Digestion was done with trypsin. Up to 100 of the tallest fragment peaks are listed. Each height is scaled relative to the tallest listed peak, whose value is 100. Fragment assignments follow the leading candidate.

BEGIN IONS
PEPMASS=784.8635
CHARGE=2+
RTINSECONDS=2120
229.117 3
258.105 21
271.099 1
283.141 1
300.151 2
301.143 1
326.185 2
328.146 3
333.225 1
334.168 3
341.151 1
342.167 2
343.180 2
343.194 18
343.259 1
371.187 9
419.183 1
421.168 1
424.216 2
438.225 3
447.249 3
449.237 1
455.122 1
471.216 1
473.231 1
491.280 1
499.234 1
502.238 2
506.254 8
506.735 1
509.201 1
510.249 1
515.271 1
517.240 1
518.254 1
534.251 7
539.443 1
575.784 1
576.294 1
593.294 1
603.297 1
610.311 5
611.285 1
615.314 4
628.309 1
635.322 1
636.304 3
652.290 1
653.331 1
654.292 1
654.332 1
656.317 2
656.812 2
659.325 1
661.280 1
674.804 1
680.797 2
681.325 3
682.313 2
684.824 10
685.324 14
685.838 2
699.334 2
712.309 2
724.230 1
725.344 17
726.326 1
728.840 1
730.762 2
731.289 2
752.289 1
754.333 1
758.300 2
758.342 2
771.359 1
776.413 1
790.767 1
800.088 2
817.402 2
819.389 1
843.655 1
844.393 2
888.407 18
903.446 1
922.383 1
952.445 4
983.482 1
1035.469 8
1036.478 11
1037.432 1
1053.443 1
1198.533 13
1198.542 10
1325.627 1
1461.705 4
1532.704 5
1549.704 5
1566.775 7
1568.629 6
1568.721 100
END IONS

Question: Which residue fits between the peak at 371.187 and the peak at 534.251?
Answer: The spacing comes out at 163.064. That corresponds to tyrosine (Y), residue mass 163.063.

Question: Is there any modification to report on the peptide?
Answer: No, there is none to report.

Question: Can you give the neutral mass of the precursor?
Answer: 1567.712 Da, the result of (m/z minus 1.00728) times 2.

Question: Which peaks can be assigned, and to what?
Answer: 1568.721 is p | 258.105 is b3 | 343.194 is a4 | 888.407 is y7 | 725.344 is y6 | 685.324 is y11(2+) M+1 | 1198.542 is y9 | 684.824 is y11(2+) | 371.187 is b4 | 1035.469 is y8 | 534.251 is b5 | 610.311 is y5 | 681.325 is b6 | 447.249 is y4 | 656.812 is y10(2+) M+1 | 656.317 is y10(2+) | 844.393 is b7 | 593.294 is y5-NH3 | 653.331 is a6

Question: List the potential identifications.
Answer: AEGIYFYDYDGKK (99%)

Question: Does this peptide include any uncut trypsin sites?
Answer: The enzyme failed to cut after K12, giving a count of 1.

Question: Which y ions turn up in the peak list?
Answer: y4, y5, y6, y7, y8, y9, y10 and y11.

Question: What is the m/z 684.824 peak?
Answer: The peak at m/z 684.824 is assigned to y11(2+), which represents the last 11 residues (GIYFYDYDGKK), charge 2+.

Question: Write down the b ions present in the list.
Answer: b3, b4, b5, b6 and b7.